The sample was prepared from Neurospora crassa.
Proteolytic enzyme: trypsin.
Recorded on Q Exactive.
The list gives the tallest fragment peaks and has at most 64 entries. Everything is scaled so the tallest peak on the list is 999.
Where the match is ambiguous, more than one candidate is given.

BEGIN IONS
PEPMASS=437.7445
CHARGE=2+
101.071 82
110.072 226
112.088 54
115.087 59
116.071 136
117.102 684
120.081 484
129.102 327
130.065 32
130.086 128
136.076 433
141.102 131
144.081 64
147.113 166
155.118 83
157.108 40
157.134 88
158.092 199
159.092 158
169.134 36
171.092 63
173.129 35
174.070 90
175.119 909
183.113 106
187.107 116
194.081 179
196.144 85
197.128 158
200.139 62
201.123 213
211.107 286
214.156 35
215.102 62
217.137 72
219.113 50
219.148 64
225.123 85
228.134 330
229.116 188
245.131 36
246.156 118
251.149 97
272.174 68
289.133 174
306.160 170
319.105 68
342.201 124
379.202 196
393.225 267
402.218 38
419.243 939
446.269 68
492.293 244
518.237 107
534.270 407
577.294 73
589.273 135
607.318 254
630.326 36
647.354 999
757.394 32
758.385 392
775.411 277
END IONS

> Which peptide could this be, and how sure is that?
VQLDLMR
P(correct): 99%
Runners-up: none

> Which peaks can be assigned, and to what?
647.354 y5; 419.243 y3; 175.119 y1; 534.270 y4; 758.385 y6-NH3; 228.134 b2; 211.107 b2-NH3; 775.411 y6; 201.123 internal-LD-CO; 158.092 y1-NH3; 379.202 y6-H2O 2+; 229.116 internal-LD; 289.133 y2-NH3; 306.160 y2; 342.201 internal-LDL; 101.071 imm. Q; 217.137 internal-LM-CO; 200.139 a2; 112.088 imm. R-NH3; 157.108 y1-H2O; 402.218 y3-NH3; 245.131 internal-LM; 630.326 y5-NH3

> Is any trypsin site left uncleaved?
None present.

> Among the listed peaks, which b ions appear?
b2.

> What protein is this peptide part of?
Uncharacterized protein (NCU02972, Q1K949), residues 345 to 351.